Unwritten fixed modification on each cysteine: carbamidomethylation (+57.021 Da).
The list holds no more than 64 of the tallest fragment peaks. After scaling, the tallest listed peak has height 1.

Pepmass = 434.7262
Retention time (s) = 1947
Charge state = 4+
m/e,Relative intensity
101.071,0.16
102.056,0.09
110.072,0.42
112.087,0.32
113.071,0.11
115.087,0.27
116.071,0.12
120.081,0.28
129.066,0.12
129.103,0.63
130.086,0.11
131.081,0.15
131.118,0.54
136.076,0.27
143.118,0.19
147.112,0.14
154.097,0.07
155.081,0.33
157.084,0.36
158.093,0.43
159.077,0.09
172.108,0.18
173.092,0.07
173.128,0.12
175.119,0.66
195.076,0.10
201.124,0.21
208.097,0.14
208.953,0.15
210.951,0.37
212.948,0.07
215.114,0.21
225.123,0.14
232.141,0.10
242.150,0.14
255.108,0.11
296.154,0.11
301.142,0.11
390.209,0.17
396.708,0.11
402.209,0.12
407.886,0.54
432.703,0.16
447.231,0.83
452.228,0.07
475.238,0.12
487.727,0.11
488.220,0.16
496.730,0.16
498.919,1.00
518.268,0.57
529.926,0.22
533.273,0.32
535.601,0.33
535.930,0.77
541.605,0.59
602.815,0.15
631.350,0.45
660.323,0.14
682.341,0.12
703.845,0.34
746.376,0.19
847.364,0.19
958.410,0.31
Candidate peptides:
  LQASDRYRDLAGGTGR (99%)
PTMs: none; Error: -0.3 ppm; Intensity explained: 50%; Cleavages seen: 12 of 15; Taxon: Homo sapiens; Observed mass: 1734.876 Da; Order not fixed by the main ion series: S4-D5, Y7-R8, G13-T14
Assignments:
* 498.919 = y_14 3+
* 447.231 = y_5
* 175.119 = y_1
* 541.605 = y_15 3+
* 518.268 = y_6
* 407.886 = y_11 3+
* 631.350 = y_7
* 158.093 = y_1-NH3
* 703.845 = y_13-NH3 2+
* 112.087 = imm(R-NH3)
* 533.273 = y_10 2+
* 136.076 = imm(Y)
* 215.114 = y_2-NH3
* 746.376 = y_8
* 390.209 = y_4
* 101.071 = imm(Q)
* 131.081 = int AS-CO
* 602.815 = y_11-NH3 2+
* 660.323 = y_12-NH3 2+
* 242.150 = b_2
* 225.123 = b_2-NH3
* 475.238 = y_13 3+
* 129.066 = int AG
* 232.141 = y_2
* 159.077 = int AS

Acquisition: organism=Homo sapiens. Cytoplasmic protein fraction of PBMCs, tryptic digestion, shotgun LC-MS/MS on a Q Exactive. Experimental condition: material: peripheral blood mononuclear cells; treatment: inflammatory stimulation; extract: cytoplasmic protein fraction; method: Q Exactive, shotgun LC-MS/MS. Proteolytic enzyme: trypsin. Fragmentation: HCD.